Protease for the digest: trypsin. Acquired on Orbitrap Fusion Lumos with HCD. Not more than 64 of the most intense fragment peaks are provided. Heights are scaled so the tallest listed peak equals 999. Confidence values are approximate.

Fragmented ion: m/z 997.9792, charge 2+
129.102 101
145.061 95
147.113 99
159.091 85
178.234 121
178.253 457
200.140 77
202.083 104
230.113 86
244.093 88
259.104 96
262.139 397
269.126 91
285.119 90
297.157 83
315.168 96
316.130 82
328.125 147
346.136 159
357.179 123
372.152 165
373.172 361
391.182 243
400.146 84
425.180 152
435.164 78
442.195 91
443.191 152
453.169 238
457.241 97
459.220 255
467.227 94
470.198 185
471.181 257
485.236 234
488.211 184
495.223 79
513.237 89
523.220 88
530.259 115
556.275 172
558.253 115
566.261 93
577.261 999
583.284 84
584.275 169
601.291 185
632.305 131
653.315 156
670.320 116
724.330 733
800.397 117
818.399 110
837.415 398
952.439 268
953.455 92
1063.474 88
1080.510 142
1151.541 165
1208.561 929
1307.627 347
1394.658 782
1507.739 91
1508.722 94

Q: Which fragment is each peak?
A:
ion	m/z
y1	147.113
y2	262.139
y3	391.182
y4	577.261
y5	724.330
y6	837.415
y7	952.439
y8	1080.510
y9	1151.541
y10	1208.561
y11	1307.627
y12	1394.658
y13	1507.739
b3	230.113
b6	488.211
b7	601.291
y1-H2O	129.102
y3-H2O	373.172
y8-NH3	1063.474
y18-H2O(2+)	953.455
b4-H2O	269.126
b6-H2O	470.198
b6-NH3	471.181
b7-H2O	583.284
b8-H2O	670.320
int(SG)	145.061
int(SN)	202.083
int(QD)	244.093
int(GSN)	259.104
int(SNI-H2O)	297.157
int(SNI)	315.168
int(WE)	316.130
int(SGSN)	346.136
int(QDL)	357.179
int(GAQD)	372.152
immonium W	159.091

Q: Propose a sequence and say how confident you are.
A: AASGSNISVGAQDLFWEDK
Est. probability: 99%
Other possibilities: -

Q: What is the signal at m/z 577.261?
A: m/z 577.261: y4, the last 4 residues (WEDK), charge 1+.

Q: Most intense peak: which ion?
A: m/z: 577.261 | Ion: y4 | Description: the last 4 residues (WEDK), charge 1+